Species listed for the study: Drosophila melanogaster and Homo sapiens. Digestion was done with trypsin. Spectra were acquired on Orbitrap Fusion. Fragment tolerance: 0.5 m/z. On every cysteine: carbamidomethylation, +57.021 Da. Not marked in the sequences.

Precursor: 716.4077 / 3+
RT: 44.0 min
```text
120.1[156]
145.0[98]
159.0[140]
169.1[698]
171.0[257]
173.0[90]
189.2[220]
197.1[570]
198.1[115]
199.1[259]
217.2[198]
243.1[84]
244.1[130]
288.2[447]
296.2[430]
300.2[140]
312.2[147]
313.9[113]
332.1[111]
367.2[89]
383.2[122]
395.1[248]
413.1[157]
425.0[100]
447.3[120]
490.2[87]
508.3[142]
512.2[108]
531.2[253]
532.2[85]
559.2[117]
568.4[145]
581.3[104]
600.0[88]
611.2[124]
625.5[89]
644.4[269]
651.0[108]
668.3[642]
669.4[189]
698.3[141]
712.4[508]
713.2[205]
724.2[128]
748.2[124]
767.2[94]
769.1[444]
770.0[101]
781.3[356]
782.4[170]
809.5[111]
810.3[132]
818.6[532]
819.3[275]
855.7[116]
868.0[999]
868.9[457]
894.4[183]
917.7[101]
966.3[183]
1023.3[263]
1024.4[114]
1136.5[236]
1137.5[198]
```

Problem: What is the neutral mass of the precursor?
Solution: (m/z − 1.00728) × 3 = 2146.201 Da.

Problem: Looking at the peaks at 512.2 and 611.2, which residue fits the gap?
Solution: The observed gap, 99.0, agrees with the residue mass of valine (V), 99.1.

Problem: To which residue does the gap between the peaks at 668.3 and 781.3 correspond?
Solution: For a gap of 113.0, the match is leucine or isoleucine (L/I), with residue mass 113.1.

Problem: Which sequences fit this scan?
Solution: TDPVVVLSSILEIIHNELR
Certainty: 99%
Competing matches: none close

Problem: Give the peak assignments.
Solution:
217.2: b2
288.2: y2
296.2: b3-H2O
313.9: b3
395.1: b4-H2O
413.1: b4
512.2: b5
531.2: y4
532.2: y4 isotope
611.2: b6
625.5: y10(2+)
668.3: y5
669.4: y5 isotope
712.4: y12(2+)
724.2: b7
769.1: y13(2+)
781.3: y6
782.4: y6 isotope
818.6: y14(2+)
868.0: y15(2+)
894.4: y7
917.7: y16(2+)
966.3: y17(2+)
1023.3: y8 or y18(2+)
1136.5: y9
1137.5: y9 isotope